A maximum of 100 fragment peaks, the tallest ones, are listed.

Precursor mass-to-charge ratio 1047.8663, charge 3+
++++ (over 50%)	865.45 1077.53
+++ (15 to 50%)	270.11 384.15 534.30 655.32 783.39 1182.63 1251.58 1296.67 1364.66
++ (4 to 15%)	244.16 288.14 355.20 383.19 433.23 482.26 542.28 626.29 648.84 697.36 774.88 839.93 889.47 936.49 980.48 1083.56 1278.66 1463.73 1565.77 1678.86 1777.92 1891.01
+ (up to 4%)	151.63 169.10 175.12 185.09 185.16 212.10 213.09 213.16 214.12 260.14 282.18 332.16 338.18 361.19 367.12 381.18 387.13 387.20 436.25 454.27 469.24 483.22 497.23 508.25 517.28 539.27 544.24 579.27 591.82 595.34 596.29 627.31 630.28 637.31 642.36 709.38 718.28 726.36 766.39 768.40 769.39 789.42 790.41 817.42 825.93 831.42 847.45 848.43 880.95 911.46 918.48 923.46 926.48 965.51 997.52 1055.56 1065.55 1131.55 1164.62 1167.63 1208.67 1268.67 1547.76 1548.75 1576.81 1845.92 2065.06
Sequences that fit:
#1 EGIAHFPLAFVNPGDIVLC[Propionamide]PDPAYPVYR | good, 90%
Calculated mass: 3140.5794 Da; Mass error: -0.7 ppm; Cleavages seen: 18 of 27; From protein: LL-diaminopimelate aminotransferase (dapL, O66630); Stretches of unproven order: E1-H5, P7-L8, P13-D15, D21-P22, P25-V26
Labelled peaks:
- 865.45: b8
- 1077.53: y9
- 270.11: int PGD
- 1251.58: y10
- 1296.67: b12
- 534.30: y4
- 1364.66: y11
- 1182.63: b11
- 384.15: int NPGD
- 783.39: b15++
- 655.32: b6
- 383.19: int PGDI
- 936.49: b9
- 1083.56: b10
- 1463.73: y12
- 482.26: int PGDIV
- 626.29: y10++
- 839.93: b16++
- 1565.77: b15
- 433.23: b8++
- 697.36: y5
- 1278.66: b12-H2O
- 980.48: y8
- 1891.01: b18
- 648.84: b12++
- 774.88: b15-NH3++
- 1777.92: b17
- 288.14: int LC[Propionamide]
- 889.47: b17++
- 542.28: b10++
- 1678.86: b16
- 595.34: int PGDIVL
- 175.12: y1
- 213.09: int PD
- 508.25: b5
- 539.27: y9++
- 1164.62: b11-H2O
- 260.14: int LC[Propionamide]-CO
- 387.13: int C[Propionamide]PD
- 361.19: int FVN
- 591.82: b11++
- 637.31: b6-H2O
- 918.48: b9-H2O
- 831.42: b16-NH3++
- 381.18: int PDPA
- 2065.06: b19
- 642.36: int PLAFVN
- 1845.92: y16
- 338.18: y2
- 517.28: y4-NH3
- 1065.55: b10-H2O
- 1548.75: b15-NH3
- 768.40: y6
- 544.24: int PDPAY
- 214.12: int VN
- 923.46: y16++
- 848.43: y7-NH3
- 213.16: int IV
- 1576.81: y13
- 387.20: int VLC[Propionamide]
- 169.10: int PA
- 1268.67: a12
- 185.09: int PD-CO
- 332.16: int PAY
- 880.95: b17-NH3++
- 847.45: b8-H2O
- 1055.56: a10
- 212.10: int NP
- 282.18: int PLA
- 185.16: int IV-CO
- 1547.76: b15-H2O

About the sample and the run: Taxon: Aquifex aeolicus. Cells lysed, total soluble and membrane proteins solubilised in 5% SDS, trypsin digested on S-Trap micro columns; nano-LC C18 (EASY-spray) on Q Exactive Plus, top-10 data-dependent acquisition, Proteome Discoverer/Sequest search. Experimental condition: strain: VF5; material: cells; medium: SME mineral medium with H2/CO2 and thiosulfate; time: late exponential phase; extract: soluble fraction. The protein sample was treated with trypsin for digestion. Which fragmentation method? HCD.